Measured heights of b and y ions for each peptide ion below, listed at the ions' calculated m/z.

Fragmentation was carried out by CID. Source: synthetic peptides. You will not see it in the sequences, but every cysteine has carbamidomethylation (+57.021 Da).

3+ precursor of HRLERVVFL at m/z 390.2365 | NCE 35
m/z: 132.102 intensity: 500 ann: y(1)
m/z: 279.170 intensity: 500 ann: y(2)
m/z: 346.701 intensity: 1700 ann: b(5)++
m/z: 396.235 intensity: 200 ann: b(6)++
m/z: 445.770 intensity: 2200 ann: b(7)++
m/z: 519.304 intensity: 10000 ann: b(8)++

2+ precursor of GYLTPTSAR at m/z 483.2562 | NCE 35
m/z: 175.119 intensity: 100 ann: y(1)
m/z: 221.092 intensity: 2000 ann: b(2)
m/z: 266.148 intensity: 500 ann: y(5)++
m/z: 316.672 intensity: 300 ann: y(6)++
m/z: 333.188 intensity: 200 ann: y(3)
m/z: 334.176 intensity: 3301 ann: b(3)
m/z: 373.214 intensity: 1000 ann: y(7)++
m/z: 434.236 intensity: 200 ann: y(4)
m/z: 435.224 intensity: 7300 ann: b(4)
m/z: 531.289 intensity: 10000 ann: y(5)
m/z: 532.277 intensity: 2100 ann: b(5)
m/z: 632.336 intensity: 6602 ann: y(6)
m/z: 633.324 intensity: 1500 ann: b(6)
m/z: 720.356 intensity: 200 ann: b(7)
m/z: 745.420 intensity: 3201 ann: y(7)

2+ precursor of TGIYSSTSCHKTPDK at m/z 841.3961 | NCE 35
m/z: 262.140 intensity: 300 ann: y(2)
m/z: 272.160 intensity: 400 ann: b(3)
m/z: 359.193 intensity: 4800 ann: y(3)
m/z: 435.224 intensity: 300 ann: b(4)
m/z: 443.216 intensity: 200 ann: y(7)++
m/z: 460.240 intensity: 2800 ann: y(4)
m/z: 486.732 intensity: 300 ann: y(8)++
m/z: 580.772 intensity: 100 ann: y(10)++
m/z: 588.335 intensity: 1400 ann: y(5)
m/z: 624.288 intensity: 1700 ann: y(11)++
m/z: 662.304 intensity: 1600 ann: b(12)++
m/z: 705.820 intensity: 3999 ann: y(12)++
m/z: 710.336 intensity: 800 ann: b(7)
m/z: 725.394 intensity: 1100 ann: y(6)
m/z: 762.362 intensity: 2200 ann: y(13)++
m/z: 768.343 intensity: 10000 ann: b(14)++
m/z: 790.872 intensity: 600 ann: y(14)++
m/z: 797.368 intensity: 900 ann: b(8)
m/z: 885.425 intensity: 900 ann: y(7)
m/z: 972.457 intensity: 2500 ann: y(8)
m/z: 1073.504 intensity: 1600 ann: y(9)
m/z: 1094.457 intensity: 2900 ann: b(10)
m/z: 1160.536 intensity: 3601 ann: y(10)
m/z: 1222.552 intensity: 7002 ann: b(11)
m/z: 1247.568 intensity: 3601 ann: y(11)
m/z: 1323.600 intensity: 4500 ann: b(12)
m/z: 1410.632 intensity: 800 ann: y(12)
m/z: 1535.679 intensity: 500 ann: b(14)

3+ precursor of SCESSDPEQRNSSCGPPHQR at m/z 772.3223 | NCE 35
m/z: 248.070 intensity: 600 ann: b(2)
m/z: 269.148 intensity: 200 ann: y(4)++
m/z: 303.178 intensity: 200 ann: y(2)
m/z: 317.675 intensity: 500 ann: y(5)++
m/z: 377.113 intensity: 900 ann: b(3)
m/z: 464.145 intensity: 600 ann: b(4)
m/z: 469.717 intensity: 200 ann: y(8)++
m/z: 537.289 intensity: 200 ann: y(4)
m/z: 551.177 intensity: 400 ann: b(5)
m/z: 570.254 intensity: 300 ann: y(10)++
m/z: 634.342 intensity: 1100 ann: y(5)
m/z: 648.305 intensity: 1100 ann: y(11)++
m/z: 666.204 intensity: 1300 ann: b(6)
m/z: 689.270 intensity: 300 ann: b(12)++
m/z: 691.363 intensity: 1100 ann: y(6)
m/z: 712.334 intensity: 1700 ann: y(12)++
m/z: 732.786 intensity: 600 ann: b(13)++
m/z: 763.256 intensity: 3501 ann: b(7)
m/z: 812.802 intensity: 200 ann: b(14)++
m/z: 825.382 intensity: 10000 ann: y(14)++
m/z: 841.312 intensity: 200 ann: b(15)++
m/z: 851.394 intensity: 600 ann: y(7)
m/z: 882.895 intensity: 1100 ann: y(15)++
m/z: 926.411 intensity: 1899 ann: y(16)++
m/z: 938.426 intensity: 300 ann: y(8)
m/z: 969.927 intensity: 3501 ann: y(17)++
m/z: 1006.895 intensity: 700 ann: b(18)++
m/z: 1034.448 intensity: 5601 ann: y(18)++
m/z: 1070.924 intensity: 800 ann: b(19)++
m/z: 1295.602 intensity: 200 ann: y(11)
m/z: 1377.534 intensity: 100 ann: b(12)

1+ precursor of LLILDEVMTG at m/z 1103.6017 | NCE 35
m/z: 453.344 intensity: 100 ann: b(4)
m/z: 536.238 intensity: 300 ann: y(5)
m/z: 568.370 intensity: 900 ann: b(5)
m/z: 651.265 intensity: 300 ann: y(6)
m/z: 697.413 intensity: 1200 ann: b(6)
m/z: 764.349 intensity: 400 ann: y(7)
m/z: 796.482 intensity: 7300 ann: b(7)
m/z: 877.434 intensity: 400 ann: y(8)
m/z: 927.522 intensity: 7402 ann: b(8)
m/z: 1028.570 intensity: 10000 ann: b(9)

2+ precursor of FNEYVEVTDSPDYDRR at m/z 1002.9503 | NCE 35
m/z: 331.220 intensity: 2700 ann: y(2)
m/z: 391.161 intensity: 700 ann: b(3)
m/z: 446.247 intensity: 400 ann: y(3)
m/z: 554.225 intensity: 600 ann: b(4)
m/z: 609.310 intensity: 2600 ann: y(4)
m/z: 612.286 intensity: 600 ann: y(10)++
m/z: 653.293 intensity: 1100 ann: b(5)
m/z: 724.337 intensity: 300 ann: y(5)
m/z: 726.342 intensity: 500 ann: y(12)++
m/z: 782.336 intensity: 1200 ann: b(6)
m/z: 807.873 intensity: 400 ann: y(13)++
m/z: 821.390 intensity: 400 ann: y(6)
m/z: 872.395 intensity: 2200 ann: y(14)++
m/z: 881.404 intensity: 1700 ann: b(7)
m/z: 908.422 intensity: 10000 ann: y(7)
m/z: 915.894 intensity: 400 ann: b(15)++
m/z: 929.416 intensity: 300 ann: y(15)++
m/z: 982.452 intensity: 900 ann: b(8)
m/z: 1023.449 intensity: 300 ann: y(8)
m/z: 1097.479 intensity: 1600 ann: b(9)
m/z: 1124.497 intensity: 300 ann: y(9)
m/z: 1184.511 intensity: 400 ann: b(10)
m/z: 1223.565 intensity: 400 ann: y(10)
m/z: 1396.590 intensity: 200 ann: b(12)
m/z: 1674.681 intensity: 300 ann: b(14)

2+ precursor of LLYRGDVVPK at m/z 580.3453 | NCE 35
m/z: 227.175 intensity: 300 ann: b(2)
m/z: 244.166 intensity: 4399 ann: y(2)
m/z: 343.234 intensity: 200 ann: y(3)
m/z: 442.302 intensity: 1400 ann: y(4)
m/z: 467.261 intensity: 100 ann: y(8)++
m/z: 507.293 intensity: 100 ann: b(9)++
m/z: 546.340 intensity: 200 ann: b(4)
m/z: 718.388 intensity: 2900 ann: b(6)
m/z: 817.457 intensity: 800 ann: b(7)
m/z: 916.525 intensity: 10000 ann: b(8)

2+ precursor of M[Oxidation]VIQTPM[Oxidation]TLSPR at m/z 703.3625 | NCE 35
m/z: 247.111 intensity: 1852 ann: b(2)
m/z: 272.172 intensity: 1852 ann: y(2)
m/z: 359.204 intensity: 7407 ann: y(3)
m/z: 360.195 intensity: 6294 ann: b(3)
m/z: 472.288 intensity: 741 ann: y(4)
m/z: 488.254 intensity: 1852 ann: b(4)
m/z: 573.336 intensity: 1111 ann: y(5)
m/z: 580.311 intensity: 3333 ann: y(10)++
m/z: 589.301 intensity: 3704 ann: b(5)
m/z: 629.845 intensity: 741 ann: y(11)++
m/z: 686.354 intensity: 2593 ann: b(6)
m/z: 817.424 intensity: 8887 ann: y(7)
m/z: 833.390 intensity: 370 ann: b(7)
m/z: 918.471 intensity: 7036 ann: y(8)
m/z: 1046.530 intensity: 8521 ann: y(9)
m/z: 1047.521 intensity: 10000 ann: b(9)
m/z: 1134.553 intensity: 2222 ann: b(10)
m/z: 1159.614 intensity: 4443 ann: y(10)